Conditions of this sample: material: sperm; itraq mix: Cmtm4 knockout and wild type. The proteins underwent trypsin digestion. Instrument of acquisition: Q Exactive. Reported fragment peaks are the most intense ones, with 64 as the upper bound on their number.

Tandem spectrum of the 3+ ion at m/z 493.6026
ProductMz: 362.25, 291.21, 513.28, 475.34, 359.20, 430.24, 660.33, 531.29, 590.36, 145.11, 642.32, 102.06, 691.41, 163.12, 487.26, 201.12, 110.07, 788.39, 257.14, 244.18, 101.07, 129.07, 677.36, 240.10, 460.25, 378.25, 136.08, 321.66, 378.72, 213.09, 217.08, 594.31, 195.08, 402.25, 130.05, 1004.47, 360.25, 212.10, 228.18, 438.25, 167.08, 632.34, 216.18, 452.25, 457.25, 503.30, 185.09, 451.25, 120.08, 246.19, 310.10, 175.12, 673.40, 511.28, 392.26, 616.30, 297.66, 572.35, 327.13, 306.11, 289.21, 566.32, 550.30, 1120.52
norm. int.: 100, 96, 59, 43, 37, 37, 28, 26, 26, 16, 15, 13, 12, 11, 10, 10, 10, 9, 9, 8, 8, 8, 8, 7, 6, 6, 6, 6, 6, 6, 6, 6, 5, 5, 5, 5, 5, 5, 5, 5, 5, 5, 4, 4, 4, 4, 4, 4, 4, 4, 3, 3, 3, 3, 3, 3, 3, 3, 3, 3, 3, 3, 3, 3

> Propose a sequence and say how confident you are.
{"[iTRAQ4plex]-VDATEQTDLAK[iTRAQ4plex]": "99%"}

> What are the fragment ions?
101.07 is imm. Q, 102.06 is imm. E, 145.11 is whole tag, 216.18 is a1, 217.08 is internal TD, 244.18 is b1, 291.21 is y1, 359.20 is b2, 362.25 is y2, 402.25 is a3, 430.24 is b3, 475.34 is y3, 503.30 is a4, 513.28 is b4-H2O, 531.29 is b4, 572.35 is y4-H2O, 590.36 is y4, 632.34 is a5, 642.32 is b5-H2O, 660.33 is b5, 673.40 is y5-H2O, 691.41 is y5, 788.39 is b6, 1004.47 is b8